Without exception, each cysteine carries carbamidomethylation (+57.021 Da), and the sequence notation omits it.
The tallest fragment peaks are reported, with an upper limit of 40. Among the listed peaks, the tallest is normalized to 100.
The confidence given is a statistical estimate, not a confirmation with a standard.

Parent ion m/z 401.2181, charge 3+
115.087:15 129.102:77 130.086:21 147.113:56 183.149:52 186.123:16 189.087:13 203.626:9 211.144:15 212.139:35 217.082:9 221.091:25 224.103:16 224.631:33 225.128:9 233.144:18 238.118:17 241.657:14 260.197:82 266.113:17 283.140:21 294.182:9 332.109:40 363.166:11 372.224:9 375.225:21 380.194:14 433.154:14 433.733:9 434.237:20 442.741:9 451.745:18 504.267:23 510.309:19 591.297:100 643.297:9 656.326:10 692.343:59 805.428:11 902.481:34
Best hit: NGKPITSEDIK
Chance of being right: 99%
Calculated mass: 1200.6350 Da
Explained intensity: 71%
Cleavages seen: 8 of 10
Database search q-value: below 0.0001
Measured neutral mass: 1200.632 Da
Explained peaks:
y5: 591.30
y2: 260.20
y1-H2O: 129.10
y6: 692.34
y1: 147.11
internal PI-CO: 183.15
internal SED: 332.11
y8: 902.48
y4: 504.27
y3: 375.23
b3-NH3: 283.14
y1-NH3: 130.09
y8^2: 451.75
internal GK: 186.12
internal PI: 211.14
b4-NH3: 380.19
internal TSED: 433.15
internal TS: 189.09
y7: 805.43
internal SE: 217.08
y8-H2O^2: 442.74
internal PITSED: 643.30

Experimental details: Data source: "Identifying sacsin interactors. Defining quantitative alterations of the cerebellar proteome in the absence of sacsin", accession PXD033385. Organisms in this study: Homo sapiens and Mus musculus. Sample details: strain: C57BL/6; material: cerebellum; genotype: wild type; extract: whole tissue lysate (8 M urea); method: Orbitrap Exploris 480. For digestion, trypsin was used. Fragmentation = HCD.